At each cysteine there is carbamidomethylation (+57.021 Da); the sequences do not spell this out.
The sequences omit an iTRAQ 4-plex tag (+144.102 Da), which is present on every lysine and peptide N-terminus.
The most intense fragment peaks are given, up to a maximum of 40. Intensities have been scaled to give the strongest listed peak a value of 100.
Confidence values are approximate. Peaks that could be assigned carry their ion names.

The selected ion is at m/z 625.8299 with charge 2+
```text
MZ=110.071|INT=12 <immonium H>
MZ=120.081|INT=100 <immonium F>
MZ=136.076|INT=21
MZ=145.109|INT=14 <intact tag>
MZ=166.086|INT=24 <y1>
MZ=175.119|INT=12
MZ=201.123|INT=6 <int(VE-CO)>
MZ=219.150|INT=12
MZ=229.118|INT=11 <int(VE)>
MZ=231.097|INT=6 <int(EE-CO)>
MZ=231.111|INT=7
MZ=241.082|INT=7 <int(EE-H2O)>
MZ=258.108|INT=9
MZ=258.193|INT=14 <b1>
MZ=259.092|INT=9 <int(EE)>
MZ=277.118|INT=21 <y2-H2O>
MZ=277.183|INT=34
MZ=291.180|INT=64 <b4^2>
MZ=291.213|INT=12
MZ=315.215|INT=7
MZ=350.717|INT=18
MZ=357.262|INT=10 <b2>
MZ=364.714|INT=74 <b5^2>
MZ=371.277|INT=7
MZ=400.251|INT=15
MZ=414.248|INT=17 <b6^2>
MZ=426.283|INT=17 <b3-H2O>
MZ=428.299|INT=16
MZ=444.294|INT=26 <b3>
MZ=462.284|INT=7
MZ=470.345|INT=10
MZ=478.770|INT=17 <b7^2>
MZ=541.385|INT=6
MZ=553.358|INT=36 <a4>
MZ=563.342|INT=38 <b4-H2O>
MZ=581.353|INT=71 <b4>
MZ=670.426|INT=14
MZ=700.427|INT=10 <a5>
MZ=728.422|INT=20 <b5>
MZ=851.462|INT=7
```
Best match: LVSHFVEEF
Est. probability: 99%
Modified residues: only the fixed ones; Chemical formula: C57[13C]3H87N12[15N]O16; Precursor error: -1.0 ppm; Intensity explained: 75%; Observed mass: 1249.645 Da

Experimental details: The biological source of the sample is Mus musculus. Experimental condition: material: sperm; itraq mix: Cmtm4 knockout and wild type. Peptides were produced with trypsin as the protease. MS/MS acquired on Q Exactive.